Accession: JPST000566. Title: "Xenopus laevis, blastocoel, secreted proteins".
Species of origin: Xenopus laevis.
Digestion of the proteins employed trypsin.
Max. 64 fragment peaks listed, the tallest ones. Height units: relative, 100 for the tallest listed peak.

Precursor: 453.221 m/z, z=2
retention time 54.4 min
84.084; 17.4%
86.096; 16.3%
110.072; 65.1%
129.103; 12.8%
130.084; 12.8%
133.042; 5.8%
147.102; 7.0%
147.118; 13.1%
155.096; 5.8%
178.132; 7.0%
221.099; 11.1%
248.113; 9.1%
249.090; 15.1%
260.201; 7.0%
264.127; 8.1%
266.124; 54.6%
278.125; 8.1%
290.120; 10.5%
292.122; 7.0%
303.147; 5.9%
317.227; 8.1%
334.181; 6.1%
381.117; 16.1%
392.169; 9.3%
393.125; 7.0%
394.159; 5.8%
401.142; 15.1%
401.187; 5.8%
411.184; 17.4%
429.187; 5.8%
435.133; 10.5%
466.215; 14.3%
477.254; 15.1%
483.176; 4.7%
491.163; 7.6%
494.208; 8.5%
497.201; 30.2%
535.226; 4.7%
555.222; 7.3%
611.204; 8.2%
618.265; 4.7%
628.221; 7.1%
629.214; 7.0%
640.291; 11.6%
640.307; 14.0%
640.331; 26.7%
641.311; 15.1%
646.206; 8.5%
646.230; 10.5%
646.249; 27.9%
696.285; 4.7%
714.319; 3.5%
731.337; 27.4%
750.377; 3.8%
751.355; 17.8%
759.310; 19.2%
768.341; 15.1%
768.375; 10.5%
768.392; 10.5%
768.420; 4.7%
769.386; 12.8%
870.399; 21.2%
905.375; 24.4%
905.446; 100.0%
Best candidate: HQYC(cam)GIK [99%]
Modifications: carbamidomethylation on C4 | Elemental formula: C39H60N12O11S | Share of listed intensity explained: 57% | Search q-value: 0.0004 | Order taken from the database: none
Peak assignments: y1 = 147.12, y2 = 260.20, y3 = 317.23, y4 = 477.25, y5 = 640.31, y6 = 768.38, b2 = 266.12, b3 = 429.19, b5 = 646.25, b6 = 759.31, y1-H2O = 129.10, y1-NH3 = 130.08, y6-NH3 = 751.36, b2-H2O = 248.11, b2-NH3 = 249.09, b3-H2O = 411.18, b5-H2O = 628.22, b5-NH3 = 629.21, a3 = 401.19, a6 = 731.34, precursor = 905.45, internal YC(cam)GI = 494.21, immonium K-NH3 = 84.08, immonium L/I = 86.10, immonium H = 110.07, immonium C(cam) = 133.04